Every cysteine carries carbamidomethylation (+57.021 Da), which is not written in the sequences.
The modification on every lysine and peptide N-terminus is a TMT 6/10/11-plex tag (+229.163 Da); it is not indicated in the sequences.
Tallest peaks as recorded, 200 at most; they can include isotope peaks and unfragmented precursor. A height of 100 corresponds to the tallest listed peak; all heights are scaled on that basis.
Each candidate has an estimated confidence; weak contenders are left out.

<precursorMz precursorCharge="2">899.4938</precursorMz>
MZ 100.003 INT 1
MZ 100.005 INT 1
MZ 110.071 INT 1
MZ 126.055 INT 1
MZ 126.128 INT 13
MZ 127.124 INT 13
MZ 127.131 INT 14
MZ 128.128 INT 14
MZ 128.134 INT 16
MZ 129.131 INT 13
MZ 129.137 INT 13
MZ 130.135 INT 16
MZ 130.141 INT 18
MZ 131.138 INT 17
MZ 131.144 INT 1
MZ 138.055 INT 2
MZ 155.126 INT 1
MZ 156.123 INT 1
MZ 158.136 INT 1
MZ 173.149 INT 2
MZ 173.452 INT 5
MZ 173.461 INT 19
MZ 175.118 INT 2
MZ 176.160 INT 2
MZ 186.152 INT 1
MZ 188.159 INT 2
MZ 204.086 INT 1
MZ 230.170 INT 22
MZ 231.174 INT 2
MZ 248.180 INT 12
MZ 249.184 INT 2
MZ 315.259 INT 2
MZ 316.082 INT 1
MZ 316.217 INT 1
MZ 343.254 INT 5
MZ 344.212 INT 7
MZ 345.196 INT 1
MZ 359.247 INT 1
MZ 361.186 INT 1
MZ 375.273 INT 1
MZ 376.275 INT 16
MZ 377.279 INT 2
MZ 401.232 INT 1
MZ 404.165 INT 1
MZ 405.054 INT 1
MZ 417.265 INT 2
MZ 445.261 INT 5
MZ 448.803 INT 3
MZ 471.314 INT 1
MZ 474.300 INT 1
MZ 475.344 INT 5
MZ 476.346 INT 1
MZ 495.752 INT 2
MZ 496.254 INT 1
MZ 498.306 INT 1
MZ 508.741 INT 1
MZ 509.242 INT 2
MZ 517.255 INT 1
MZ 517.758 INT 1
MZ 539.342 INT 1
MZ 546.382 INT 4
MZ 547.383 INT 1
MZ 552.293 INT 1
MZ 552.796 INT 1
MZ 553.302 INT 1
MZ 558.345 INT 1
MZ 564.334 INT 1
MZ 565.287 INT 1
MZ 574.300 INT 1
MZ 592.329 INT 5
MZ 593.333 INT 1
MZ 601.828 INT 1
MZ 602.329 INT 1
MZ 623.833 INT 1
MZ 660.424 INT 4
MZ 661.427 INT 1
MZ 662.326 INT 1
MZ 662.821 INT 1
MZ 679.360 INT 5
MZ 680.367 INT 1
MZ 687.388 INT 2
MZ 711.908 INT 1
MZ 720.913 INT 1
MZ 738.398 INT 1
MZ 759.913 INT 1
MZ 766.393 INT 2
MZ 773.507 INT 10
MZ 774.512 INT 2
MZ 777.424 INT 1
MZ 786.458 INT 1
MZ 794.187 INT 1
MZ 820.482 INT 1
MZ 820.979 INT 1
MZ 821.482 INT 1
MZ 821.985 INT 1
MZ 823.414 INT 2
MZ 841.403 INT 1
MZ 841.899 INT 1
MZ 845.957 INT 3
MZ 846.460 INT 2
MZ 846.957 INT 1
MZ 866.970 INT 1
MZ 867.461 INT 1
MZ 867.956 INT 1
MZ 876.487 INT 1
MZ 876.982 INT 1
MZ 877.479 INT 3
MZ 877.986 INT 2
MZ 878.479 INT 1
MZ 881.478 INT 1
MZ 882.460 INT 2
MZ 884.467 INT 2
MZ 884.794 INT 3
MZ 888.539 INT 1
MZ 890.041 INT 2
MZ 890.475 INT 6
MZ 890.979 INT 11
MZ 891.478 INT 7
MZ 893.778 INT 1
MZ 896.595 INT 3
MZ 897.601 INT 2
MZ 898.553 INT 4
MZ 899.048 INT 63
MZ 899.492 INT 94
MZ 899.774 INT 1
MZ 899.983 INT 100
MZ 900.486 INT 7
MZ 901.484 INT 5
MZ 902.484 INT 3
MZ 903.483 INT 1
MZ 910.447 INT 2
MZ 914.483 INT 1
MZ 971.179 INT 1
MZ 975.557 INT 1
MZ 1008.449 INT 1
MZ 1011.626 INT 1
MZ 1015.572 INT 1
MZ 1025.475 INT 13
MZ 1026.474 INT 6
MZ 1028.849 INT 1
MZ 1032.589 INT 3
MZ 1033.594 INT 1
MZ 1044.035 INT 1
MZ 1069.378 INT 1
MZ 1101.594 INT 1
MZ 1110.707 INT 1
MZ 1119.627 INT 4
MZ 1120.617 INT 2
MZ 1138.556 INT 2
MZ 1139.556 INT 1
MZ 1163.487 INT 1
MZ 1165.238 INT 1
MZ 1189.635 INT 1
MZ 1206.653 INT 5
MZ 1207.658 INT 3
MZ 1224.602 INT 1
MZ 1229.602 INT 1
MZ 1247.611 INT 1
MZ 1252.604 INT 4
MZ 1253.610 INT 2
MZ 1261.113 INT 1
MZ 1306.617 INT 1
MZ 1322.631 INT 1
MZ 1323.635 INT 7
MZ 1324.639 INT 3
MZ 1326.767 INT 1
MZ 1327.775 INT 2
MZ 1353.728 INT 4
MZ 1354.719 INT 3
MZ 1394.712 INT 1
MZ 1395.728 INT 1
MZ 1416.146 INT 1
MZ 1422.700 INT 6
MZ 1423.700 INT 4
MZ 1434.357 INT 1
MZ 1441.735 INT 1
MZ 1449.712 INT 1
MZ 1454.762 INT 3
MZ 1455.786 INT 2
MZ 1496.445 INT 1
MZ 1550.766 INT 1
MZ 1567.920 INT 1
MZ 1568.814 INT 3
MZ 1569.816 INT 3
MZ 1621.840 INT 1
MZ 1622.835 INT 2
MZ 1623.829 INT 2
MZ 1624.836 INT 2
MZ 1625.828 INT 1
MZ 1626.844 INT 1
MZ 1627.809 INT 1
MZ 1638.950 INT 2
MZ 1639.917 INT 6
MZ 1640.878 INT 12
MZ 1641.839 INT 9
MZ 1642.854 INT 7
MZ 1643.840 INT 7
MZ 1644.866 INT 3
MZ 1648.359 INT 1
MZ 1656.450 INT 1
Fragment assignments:
reporter 126.128
reporter 127.124
reporter 127.131
reporter 128.128
reporter 128.134
reporter 129.131
reporter 129.137
reporter 130.135
reporter 130.141
reporter 131.138
reporter 131.144
whole tag 230.170
whole tag iso1 231.174
a1 316.217
b1 344.212
y1-17 359.247
y1 376.275
y1 iso1 377.279
a2 417.265
b2 445.261
y2 475.344
y2 iso1 476.346
y3 546.382
y3 iso1 547.383
a3 564.334
b3 592.329
b3 iso1 593.333
y4 660.424
y4 iso1 661.427
b4 679.360
b4 iso1 680.367
a5 738.398
b5 766.393
y5 773.507
y5 iso1 774.512
b6 823.414
y6 888.539
p-17(2+) 890.979
p-17(2+) iso1 891.478
p(2+) 899.492
b7 910.447
b8-17 1008.449
b8 1025.475
b8 iso1 1026.474
y8 1032.589
y8 iso1 1033.594
y9 1119.627
b9 1138.556
b9 iso1 1139.556
y10-17 1189.635
y10 1206.653
y10 iso1 1207.658
a10 1224.602
b10 1252.604
b10 iso1 1253.610
b11-17 1306.617
b11 1323.635
b11 iso1 1324.639
y11 1353.728
a12 1394.712
b12 1422.700
b12 iso1 1423.700
y12 1454.762
Ranked matches:
1) NTFSSGSDLNAVK | 0.99
Modified residues: only the fixed ones; Formula: C72[13C]8H130N18[15N]2O26; Monoisotopic mass: 1796.9674 Da; Error: +3.1 ppm; Bonds covered: 12 of 12; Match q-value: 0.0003; Neutral mass: 1796.973 Da; Stretches of unproven order: none

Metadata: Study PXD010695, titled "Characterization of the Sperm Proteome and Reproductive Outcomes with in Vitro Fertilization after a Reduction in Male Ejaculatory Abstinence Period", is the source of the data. Taxon: Homo sapiens. Digestion of the proteins employed trypsin. Fragmentation: HCD; instrument: Orbitrap Fusion.